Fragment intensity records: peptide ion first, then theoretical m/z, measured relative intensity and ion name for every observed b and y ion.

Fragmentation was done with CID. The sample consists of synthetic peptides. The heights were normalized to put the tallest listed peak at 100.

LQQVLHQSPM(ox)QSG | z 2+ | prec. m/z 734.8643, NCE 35
m/z: 242.150; Int: 4 (b2+)
m/z: 291.130; Int: 3 (y3+)
m/z: 370.208; Int: 5 (b3+)
m/z: 438.165; Int: 3 (y4+)
m/z: 469.277; Int: 6 (b4+)
m/z: 516.285; Int: 2 (b9++)
m/z: 535.218; Int: 63 (y5+)
m/z: 582.361; Int: 9 (b5+)
m/z: 589.803; Int: 9 (b10++)
m/z: 614.293; Int: 10 (y11++)
m/z: 622.250; Int: 15 (y6+)
m/z: 653.832; Int: 36 (b11++)
m/z: 678.322; Int: 4 (y12++)
m/z: 697.348; Int: 81 (b12++)
m/z: 719.420; Int: 8 (b6+)
m/z: 750.309; Int: 4 (y7+)
m/z: 847.478; Int: 14 (b7+)
m/z: 887.368; Int: 19 (y8+)
m/z: 934.510; Int: 100 (b8+)
m/z: 1000.452; Int: 10 (y9+)
m/z: 1031.563; Int: 3 (b9+)
m/z: 1099.520; Int: 5 (y10+)
m/z: 1178.599; Int: 16 (b10+)
m/z: 1227.579; Int: 9 (y11+)

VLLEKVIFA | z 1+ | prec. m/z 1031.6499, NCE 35
m/z: 326.244; Int: 1 (b3+)
m/z: 455.286; Int: 7 (b4+)
m/z: 577.371; Int: 3 (y5+)
m/z: 583.381; Int: 18 (b5+)
m/z: 682.450; Int: 61 (b6+)
m/z: 706.413; Int: 2 (y6+)
m/z: 795.534; Int: 100 (b7+)
m/z: 819.497; Int: 2 (y7+)
m/z: 942.602; Int: 98 (b8+)

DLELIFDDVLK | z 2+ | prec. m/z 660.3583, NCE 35
m/z: 229.118; Int: 11 (b2+)
m/z: 260.197; Int: 3 (y2+)
m/z: 358.161; Int: 25 (b3+)
m/z: 359.265; Int: 4 (y3+)
m/z: 425.239; Int: 2 (y7++)
m/z: 471.245; Int: 43 (b4+)
m/z: 474.292; Int: 6 (y4+)
m/z: 546.303; Int: 7 (y9++)
m/z: 584.329; Int: 57 (b5+)
m/z: 589.319; Int: 22 (y5+)
m/z: 602.845; Int: 2 (y10++)
m/z: 731.397; Int: 12 (b6+)
m/z: 736.388; Int: 100 (y6+)
m/z: 846.424; Int: 4 (b7+)
m/z: 849.472; Int: 50 (y7+)
m/z: 961.451; Int: 2 (b8+)
m/z: 962.556; Int: 30 (y8+)
m/z: 1060.520; Int: 7 (b9+)
m/z: 1091.598; Int: 10 (y9+)
m/z: 1173.604; Int: 7 (b10+)

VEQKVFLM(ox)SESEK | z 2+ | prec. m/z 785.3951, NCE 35
m/z: 229.118; Int: 2 (b2+)
m/z: 357.177; Int: 13 (b3+)
m/z: 363.187; Int: 11 (y3+)
m/z: 485.272; Int: 18 (b4+)
m/z: 492.230; Int: 2 (y4+)
m/z: 579.262; Int: 20 (y5+)
m/z: 584.340; Int: 42 (b5+)
m/z: 607.310; Int: 9 (y10++)
m/z: 671.340; Int: 51 (y11++)
m/z: 726.297; Int: 29 (y6+)
m/z: 731.409; Int: 18 (b6+)
m/z: 735.861; Int: 7 (y12++)
m/z: 839.382; Int: 27 (y7+)
m/z: 844.493; Int: 16 (b7+)
m/z: 986.450; Int: 100 (y8+)
m/z: 991.528; Int: 9 (b8+)
m/z: 1078.560; Int: 2 (b9+)
m/z: 1085.518; Int: 62 (y9+)
m/z: 1207.603; Int: 11 (b10+)
m/z: 1213.613; Int: 18 (y10+)
m/z: 1294.635; Int: 2 (b11+)
m/z: 1341.672; Int: 4 (y11+)
m/z: 1423.677; Int: 7 (b12+)

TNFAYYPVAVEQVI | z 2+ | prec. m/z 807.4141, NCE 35
m/z: 359.229; Int: 2 (y3+)
m/z: 363.166; Int: 3 (b3+)
m/z: 434.203; Int: 5 (b4+)
m/z: 488.271; Int: 9 (y4+)
m/z: 587.340; Int: 8 (y5+)
m/z: 597.267; Int: 46 (b5+)
m/z: 658.377; Int: 22 (y6+)
m/z: 757.445; Int: 3 (y7+)
m/z: 760.330; Int: 71 (b6+)
m/z: 854.498; Int: 100 (y8+)
m/z: 956.451; Int: 21 (b8+)
m/z: 1017.562; Int: 90 (y9+)
m/z: 1027.488; Int: 9 (b9+)
m/z: 1126.557; Int: 18 (b10+)
m/z: 1180.625; Int: 7 (y10+)
m/z: 1251.662; Int: 2 (y11+)
m/z: 1255.599; Int: 4 (b11+)
m/z: 1383.658; Int: 5 (b12+)

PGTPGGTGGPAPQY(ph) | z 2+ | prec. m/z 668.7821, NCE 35
m/z: 256.129; Int: 8 (b3+)
m/z: 262.048; Int: 2 (y1+)
m/z: 390.106; Int: 1 (y2+)
m/z: 410.203; Int: 1 (b5+)
m/z: 467.225; Int: 2 (b6+)
m/z: 487.159; Int: 100 (y3+)
m/z: 558.196; Int: 2 (y4+)
m/z: 568.273; Int: 5 (b7+)
m/z: 625.294; Int: 5 (b8+)
m/z: 655.249; Int: 5 (y5+)
m/z: 682.315; Int: 2 (b9+)
m/z: 712.270; Int: 8 (y6+)
m/z: 769.292; Int: 11 (y7+)
m/z: 850.405; Int: 93 (b11+)
m/z: 870.339; Int: 3 (y8+)
m/z: 927.361; Int: 3 (y9+)
m/z: 947.458; Int: 2 (b12+)
m/z: 1075.517; Int: 7 (b13+)
m/z: 1081.435; Int: 25 (y11+)

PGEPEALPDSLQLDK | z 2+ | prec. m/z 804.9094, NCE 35
m/z: 284.124; Int: 11 (b3+)
m/z: 375.224; Int: 2 (y3+)
m/z: 381.177; Int: 4 (b4+)
m/z: 503.282; Int: 3 (y4+)
m/z: 510.219; Int: 7 (b5+)
m/z: 581.257; Int: 9 (b6+)
m/z: 614.825; Int: 1 (y11++)
m/z: 616.366; Int: 2 (y5+)
m/z: 663.351; Int: 27 (y12++)
m/z: 694.341; Int: 39 (b7+)
m/z: 703.398; Int: 17 (y6+)
m/z: 727.872; Int: 2 (y13++)
m/z: 756.383; Int: 4 (y14++)
m/z: 791.393; Int: 3 (b8+)
m/z: 818.425; Int: 3 (y7+)
m/z: 906.420; Int: 8 (b9+)
m/z: 915.478; Int: 100 (y8+)
m/z: 993.452; Int: 2 (b10+)
m/z: 1028.562; Int: 20 (y9+)
m/z: 1099.599; Int: 13 (y10+)
m/z: 1106.536; Int: 4 (b11+)
m/z: 1228.642; Int: 3 (y11+)
m/z: 1234.595; Int: 2 (b12+)
m/z: 1325.695; Int: 35 (y12+)
m/z: 1347.679; Int: 2 (b13+)
m/z: 1462.706; Int: 5 (b14+)
m/z: 1511.759; Int: 1 (y14+)

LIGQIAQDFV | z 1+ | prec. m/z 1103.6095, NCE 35
m/z: 412.255; Int: 9 (b4+)
m/z: 508.240; Int: 10 (y4+)
m/z: 525.340; Int: 16 (b5+)
m/z: 579.277; Int: 10 (y5+)
m/z: 596.377; Int: 16 (b6+)
m/z: 692.361; Int: 6 (y6+)
m/z: 724.435; Int: 19 (b7+)
m/z: 820.420; Int: 6 (y7+)
m/z: 839.462; Int: 49 (b8+)
m/z: 877.441; Int: 29 (y8+)
m/z: 986.531; Int: 100 (b9+)
m/z: 990.525; Int: 3 (y9+)

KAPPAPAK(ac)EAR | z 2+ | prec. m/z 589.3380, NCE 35
m/z: 246.156; Int: 2 (y2+)
m/z: 441.246; Int: 2 (y8++)
m/z: 489.772; Int: 100 (y9++)
m/z: 525.291; Int: 8 (y10++)
m/z: 713.394; Int: 3 (y6+)
m/z: 881.484; Int: 5 (y8+)
m/z: 932.520; Int: 2 (b9+)
m/z: 978.537; Int: 3 (y9+)
m/z: 1049.574; Int: 2 (y10+)